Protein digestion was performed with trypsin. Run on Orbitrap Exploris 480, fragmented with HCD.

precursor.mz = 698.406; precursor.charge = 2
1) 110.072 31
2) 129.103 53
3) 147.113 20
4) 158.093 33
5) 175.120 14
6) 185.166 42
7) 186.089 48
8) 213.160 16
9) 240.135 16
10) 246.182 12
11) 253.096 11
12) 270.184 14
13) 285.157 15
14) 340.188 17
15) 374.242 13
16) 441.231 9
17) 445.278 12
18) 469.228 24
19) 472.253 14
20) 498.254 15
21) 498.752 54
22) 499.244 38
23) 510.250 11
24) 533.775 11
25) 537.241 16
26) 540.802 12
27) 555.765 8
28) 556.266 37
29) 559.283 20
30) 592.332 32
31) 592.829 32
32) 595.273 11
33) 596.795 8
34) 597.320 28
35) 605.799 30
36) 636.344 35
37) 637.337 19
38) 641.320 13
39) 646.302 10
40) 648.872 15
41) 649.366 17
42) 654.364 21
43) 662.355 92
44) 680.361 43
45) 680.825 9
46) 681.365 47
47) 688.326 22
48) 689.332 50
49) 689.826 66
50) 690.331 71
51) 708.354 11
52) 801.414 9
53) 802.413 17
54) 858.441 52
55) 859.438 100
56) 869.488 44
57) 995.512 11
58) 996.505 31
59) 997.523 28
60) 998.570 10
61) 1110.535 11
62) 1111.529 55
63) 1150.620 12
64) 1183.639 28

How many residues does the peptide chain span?
It contains 15 residues.

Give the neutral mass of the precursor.
The expression (m/z − 1.00728) × 2 evaluates to 1394.797 Da.

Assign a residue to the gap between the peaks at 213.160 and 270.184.
gap=57.024; residue=glycine (G); residue mass=57.021

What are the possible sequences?
  VIGEKGNPGVAGAVK [secure, 99%]

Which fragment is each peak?
129.10 = y(1)-H2O, 147.11 = y(1), 185.17 = a(2), 213.16 = b(2), 246.18 = y(2), 270.18 = b(3), 374.24 = y(4), 445.28 = y(5), 592.33 = y(13)++, 592.83 = y(13)++ isotope, 648.87 = y(14)++, 681.37 = b(7)-NH3, 869.49 = y(10), 1150.62 = b(13), 1183.64 = y(13)
Looks chimeric with: NAVDHGIESPAER [z=2] - 175.12 = y(1), 186.09 = b(2), 285.16 = b(3), 472.25 = y(4), 537.24 = b(5), 559.28 = y(5), 688.33 = y(6), 801.41 = y(7)